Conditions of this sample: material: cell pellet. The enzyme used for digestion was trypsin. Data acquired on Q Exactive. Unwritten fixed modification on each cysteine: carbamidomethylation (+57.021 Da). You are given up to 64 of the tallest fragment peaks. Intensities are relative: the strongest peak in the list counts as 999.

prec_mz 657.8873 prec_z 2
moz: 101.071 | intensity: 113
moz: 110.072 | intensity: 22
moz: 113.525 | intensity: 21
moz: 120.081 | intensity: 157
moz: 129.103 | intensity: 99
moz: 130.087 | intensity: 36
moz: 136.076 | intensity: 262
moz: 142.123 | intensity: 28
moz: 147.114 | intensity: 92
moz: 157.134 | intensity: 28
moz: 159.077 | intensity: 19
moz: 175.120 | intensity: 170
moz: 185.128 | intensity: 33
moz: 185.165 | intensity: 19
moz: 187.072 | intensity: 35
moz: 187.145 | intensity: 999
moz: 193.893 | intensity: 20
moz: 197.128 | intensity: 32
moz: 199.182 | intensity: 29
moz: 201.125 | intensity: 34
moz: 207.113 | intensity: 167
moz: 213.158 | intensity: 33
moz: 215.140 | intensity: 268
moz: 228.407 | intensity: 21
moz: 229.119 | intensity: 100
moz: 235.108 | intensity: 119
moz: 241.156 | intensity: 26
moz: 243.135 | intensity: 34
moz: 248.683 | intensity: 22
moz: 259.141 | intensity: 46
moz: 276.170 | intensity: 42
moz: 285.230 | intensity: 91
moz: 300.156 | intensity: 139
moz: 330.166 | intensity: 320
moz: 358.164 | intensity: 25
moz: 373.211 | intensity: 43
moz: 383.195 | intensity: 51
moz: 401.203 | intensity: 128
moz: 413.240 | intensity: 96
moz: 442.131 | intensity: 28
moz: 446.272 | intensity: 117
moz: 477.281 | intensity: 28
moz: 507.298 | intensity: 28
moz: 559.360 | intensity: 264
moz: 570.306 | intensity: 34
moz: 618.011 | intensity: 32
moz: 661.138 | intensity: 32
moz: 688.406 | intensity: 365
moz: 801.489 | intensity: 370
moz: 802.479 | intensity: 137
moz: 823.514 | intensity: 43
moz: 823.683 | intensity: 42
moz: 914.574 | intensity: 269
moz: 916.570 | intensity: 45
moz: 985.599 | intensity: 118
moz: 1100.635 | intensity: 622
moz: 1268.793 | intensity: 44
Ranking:
1. TLDALIELGITR | 99%
Formula: C58H103N15O19; Calculated monoisotopic mass: 1313.7555 Da; Intensity explained: 71%
Fragment matches:
y1 175.120
y2 276.170
y4 446.272
y5 559.360
y6 688.406
y7 801.489
y8 914.574
y9 985.599
y10 1100.635
b2 215.140
b3 330.166
b4 401.203
y2-NH3 259.141
b2-H2O 197.128
b4-H2O 383.195
a2 187.145
a4 373.211
internal AL-CO 157.134
internal DA-CO 159.077
internal AL 185.128
internal DA 187.072
internal LD-CO 201.125
internal LD 229.119
internal IE 243.135
internal LDA 300.156
internal LDAL 413.240